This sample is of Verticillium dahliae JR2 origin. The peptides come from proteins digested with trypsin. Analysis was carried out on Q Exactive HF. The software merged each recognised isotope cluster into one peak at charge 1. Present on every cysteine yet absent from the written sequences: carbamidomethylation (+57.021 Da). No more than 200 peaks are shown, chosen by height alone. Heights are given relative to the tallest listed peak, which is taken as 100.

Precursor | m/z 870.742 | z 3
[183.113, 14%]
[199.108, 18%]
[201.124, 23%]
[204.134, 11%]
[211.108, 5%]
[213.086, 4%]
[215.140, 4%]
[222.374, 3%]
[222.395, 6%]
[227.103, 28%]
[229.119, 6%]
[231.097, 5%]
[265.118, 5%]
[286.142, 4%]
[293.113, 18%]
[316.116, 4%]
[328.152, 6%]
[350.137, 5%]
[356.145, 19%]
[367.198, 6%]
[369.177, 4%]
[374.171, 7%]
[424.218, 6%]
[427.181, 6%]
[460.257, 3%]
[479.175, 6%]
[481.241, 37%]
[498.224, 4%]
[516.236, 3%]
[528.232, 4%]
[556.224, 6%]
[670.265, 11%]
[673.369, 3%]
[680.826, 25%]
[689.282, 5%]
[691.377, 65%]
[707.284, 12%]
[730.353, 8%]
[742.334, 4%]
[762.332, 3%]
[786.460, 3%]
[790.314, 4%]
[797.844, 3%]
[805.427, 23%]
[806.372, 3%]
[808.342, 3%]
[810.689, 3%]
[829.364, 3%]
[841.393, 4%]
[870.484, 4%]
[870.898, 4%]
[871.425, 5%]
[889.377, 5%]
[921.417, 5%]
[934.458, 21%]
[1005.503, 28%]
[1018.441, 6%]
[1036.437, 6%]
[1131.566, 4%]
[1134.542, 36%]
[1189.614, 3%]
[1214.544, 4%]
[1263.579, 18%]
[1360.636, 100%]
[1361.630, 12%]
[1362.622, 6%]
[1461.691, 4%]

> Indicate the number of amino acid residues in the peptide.
24 amino acid residues.

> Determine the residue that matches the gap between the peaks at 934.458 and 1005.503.
Gap of 71.045 observed, consistent with residue mass 71.037 for alanine (A).

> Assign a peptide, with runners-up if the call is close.
EVYEGEVTELTPEEAENPLGGYGK
Confidence in the match: secure

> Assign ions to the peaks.
internal TP (199.108), a2+ (201.124), y2+ (204.134), b2-H2O+ (211.108), internal TE-H2O (213.086), internal LT (215.140), internal PE (227.103), b2+ (229.119), internal TE (231.097), internal YE-CO (265.118), internal GEV (286.142), internal YE (293.113), internal EGE (316.116), internal TPE (328.152), internal YEG (350.137), internal PEE (356.145), y3+ (367.198), b3-H2O+ (374.171), y4+ (424.218), internal PEEA (427.181), internal YEGE (479.175), y5+ (481.241), internal PEEAE (556.224), internal PEEAEN (670.265), y13++ (680.826), b6-H2O+ (689.282), y7+ (691.377), b6+ (707.284), y8+ (805.427), y9+ (934.458), y10+ (1005.503), b9-H2O+ (1018.441), b9+ (1036.437), y11+ (1134.542), y12+ (1263.579), y13+ (1360.636), y13+ iso1 (1361.630), y13+ iso2 (1362.622), y14+ (1461.691)

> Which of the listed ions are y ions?
y2, y3, y4, y5, y7, y8, y9, y10, y11, y12, y13 and y14.

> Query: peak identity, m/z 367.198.
The signal at m/z 367.198 corresponds to y3+, namely the last 3 residues (YGK), charge 1+.

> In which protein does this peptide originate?
RuvB-like helicase 1 (VDGE_07006, A0A444SBC5), residues 508 to 531; the same sequence is also encoded elsewhere (other genes: 1).

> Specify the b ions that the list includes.
b2, b6 and b9.